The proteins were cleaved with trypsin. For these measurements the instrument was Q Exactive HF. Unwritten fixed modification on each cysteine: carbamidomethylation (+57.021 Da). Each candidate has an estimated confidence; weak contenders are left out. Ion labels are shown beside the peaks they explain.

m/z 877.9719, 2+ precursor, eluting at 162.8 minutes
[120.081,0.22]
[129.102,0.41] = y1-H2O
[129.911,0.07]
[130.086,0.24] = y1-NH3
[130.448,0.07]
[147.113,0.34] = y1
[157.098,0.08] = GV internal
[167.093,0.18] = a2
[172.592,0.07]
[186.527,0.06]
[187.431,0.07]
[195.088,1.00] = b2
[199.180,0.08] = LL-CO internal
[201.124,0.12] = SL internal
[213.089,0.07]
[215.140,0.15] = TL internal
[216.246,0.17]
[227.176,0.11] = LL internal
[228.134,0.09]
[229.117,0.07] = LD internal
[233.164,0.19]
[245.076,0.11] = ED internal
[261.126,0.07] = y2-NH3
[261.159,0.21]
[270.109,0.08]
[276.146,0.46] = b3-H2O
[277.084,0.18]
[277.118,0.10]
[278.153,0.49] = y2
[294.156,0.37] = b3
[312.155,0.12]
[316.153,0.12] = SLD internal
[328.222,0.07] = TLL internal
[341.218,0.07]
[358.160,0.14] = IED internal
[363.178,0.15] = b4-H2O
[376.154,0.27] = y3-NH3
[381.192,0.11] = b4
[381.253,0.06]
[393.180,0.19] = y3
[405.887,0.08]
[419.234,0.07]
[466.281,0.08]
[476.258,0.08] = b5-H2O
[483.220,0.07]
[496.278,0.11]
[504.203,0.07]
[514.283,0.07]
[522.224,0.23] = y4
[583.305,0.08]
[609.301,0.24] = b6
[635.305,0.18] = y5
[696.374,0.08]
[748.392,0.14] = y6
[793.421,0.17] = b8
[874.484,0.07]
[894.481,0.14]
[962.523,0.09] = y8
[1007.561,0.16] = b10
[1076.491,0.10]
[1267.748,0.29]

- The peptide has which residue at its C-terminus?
  Lysine [K].

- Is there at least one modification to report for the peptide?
  None to report.

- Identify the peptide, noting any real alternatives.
  HGVSLDLATLLIEDMK (very strong)

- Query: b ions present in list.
  b2, b3, b4, b6, b8 and b10.

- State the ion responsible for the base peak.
  The peak at m/z 195.088 belongs to b2, i.e. the first 2 residues (HG), charge 1+.

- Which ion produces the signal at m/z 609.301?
  What appears at m/z 609.301 is b6, namely the first 6 residues (HGVSLD), charge 1+.